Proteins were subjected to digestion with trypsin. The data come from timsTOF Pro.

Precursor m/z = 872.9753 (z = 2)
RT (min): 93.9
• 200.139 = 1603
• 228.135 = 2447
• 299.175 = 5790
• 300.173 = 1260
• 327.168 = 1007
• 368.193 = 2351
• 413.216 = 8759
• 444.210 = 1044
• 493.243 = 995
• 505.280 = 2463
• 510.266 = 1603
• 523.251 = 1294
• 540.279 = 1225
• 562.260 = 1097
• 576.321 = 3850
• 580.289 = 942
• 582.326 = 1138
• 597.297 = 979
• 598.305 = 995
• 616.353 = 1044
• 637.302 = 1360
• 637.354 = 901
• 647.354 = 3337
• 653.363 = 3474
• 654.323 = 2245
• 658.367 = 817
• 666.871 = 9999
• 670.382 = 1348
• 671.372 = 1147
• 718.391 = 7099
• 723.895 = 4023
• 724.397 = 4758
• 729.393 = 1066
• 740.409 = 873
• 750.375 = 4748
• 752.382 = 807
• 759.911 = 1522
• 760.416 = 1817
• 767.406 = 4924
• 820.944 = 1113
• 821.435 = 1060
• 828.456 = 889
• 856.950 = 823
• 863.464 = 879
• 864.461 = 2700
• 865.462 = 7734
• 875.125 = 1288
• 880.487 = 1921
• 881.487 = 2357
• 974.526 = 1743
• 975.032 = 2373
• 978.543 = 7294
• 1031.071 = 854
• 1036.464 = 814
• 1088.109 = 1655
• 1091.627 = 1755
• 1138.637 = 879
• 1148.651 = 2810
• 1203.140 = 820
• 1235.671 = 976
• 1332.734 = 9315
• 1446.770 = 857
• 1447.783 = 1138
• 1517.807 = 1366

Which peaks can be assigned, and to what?
505.28	y4
576.32	y5
647.35	y6
718.39	y7
865.46	y8
978.54	y9
1091.63	y10
1148.65	y11
1235.67	y12
1332.73	y13
666.87	y13^2+
1446.77	y14
723.90	y14^2+
1517.81	y15
228.14	b2
299.18	b3
413.22	b4
510.27	b5
597.30	b6
654.32	b7
767.41	b8
880.49	b9
658.37	y13-17^2+
493.24	b5-17
637.30	b7-17
750.38	b8-17
863.46	b9-17
200.14	a2
864.46	precursor-17^2+
724.40	y14^2+ 13C
1447.78	y14 13C

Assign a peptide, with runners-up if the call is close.
NIANPSGILFAAANMLK
Est. probability: 0.99